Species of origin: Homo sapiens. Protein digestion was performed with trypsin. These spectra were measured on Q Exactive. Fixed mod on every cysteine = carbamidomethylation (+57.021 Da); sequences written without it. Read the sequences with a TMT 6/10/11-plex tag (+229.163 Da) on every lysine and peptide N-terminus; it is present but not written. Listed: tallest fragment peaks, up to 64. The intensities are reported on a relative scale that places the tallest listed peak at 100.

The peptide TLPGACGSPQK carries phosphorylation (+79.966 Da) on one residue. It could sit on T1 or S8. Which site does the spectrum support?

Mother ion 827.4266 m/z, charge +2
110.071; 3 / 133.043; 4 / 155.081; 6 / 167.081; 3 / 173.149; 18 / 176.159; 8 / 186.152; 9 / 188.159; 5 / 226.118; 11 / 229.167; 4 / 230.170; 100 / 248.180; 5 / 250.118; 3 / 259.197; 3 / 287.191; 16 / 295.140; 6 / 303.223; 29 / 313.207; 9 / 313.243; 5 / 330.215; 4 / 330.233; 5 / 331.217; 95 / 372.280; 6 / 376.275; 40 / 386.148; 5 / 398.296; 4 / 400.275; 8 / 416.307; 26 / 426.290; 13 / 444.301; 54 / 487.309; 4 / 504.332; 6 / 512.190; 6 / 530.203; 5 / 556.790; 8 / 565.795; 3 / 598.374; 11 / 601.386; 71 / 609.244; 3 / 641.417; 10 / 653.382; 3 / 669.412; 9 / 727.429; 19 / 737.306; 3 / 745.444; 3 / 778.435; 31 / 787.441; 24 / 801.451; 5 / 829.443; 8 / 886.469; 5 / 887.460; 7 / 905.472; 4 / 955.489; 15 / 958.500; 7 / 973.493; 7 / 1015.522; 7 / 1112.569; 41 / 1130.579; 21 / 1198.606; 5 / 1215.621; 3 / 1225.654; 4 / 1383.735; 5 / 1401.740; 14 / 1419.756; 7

The fragment evidence, b1 at 331.217, b2 at 444.301 and b4 at 598.374, agrees with S8 but not with T1. The modification lies on S8, hence TLPGACGS[+79.9663]PQK.

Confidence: near certain, 99%
Identified fragments: imm. C(cam) (133.043), internal-PG (155.081), internal-PQ (226.118), whole tag (230.170), a1 (303.223), b1 (331.217), y1 (376.275), internal-PGAC (386.148), a2 (416.307), b2-H2O (426.290), b2 (444.301), y2-NH3 (487.309), y2 (504.332), y9-H3PO4²⁺ (556.790), b4 (598.374), y3 (601.386), a5 (641.417), b5 (669.412), y5-H3PO4 (727.429), precursor-H3PO4²⁺ (778.435), a6 (801.451), b6 (829.443), b7 (886.469), y6-H3PO4 (887.460), b8-H3PO4 (955.489), y7-H3PO4 (958.500), y8-H3PO4 (1015.522), y9-H3PO4 (1112.569), y10-H3PO4 (1225.654)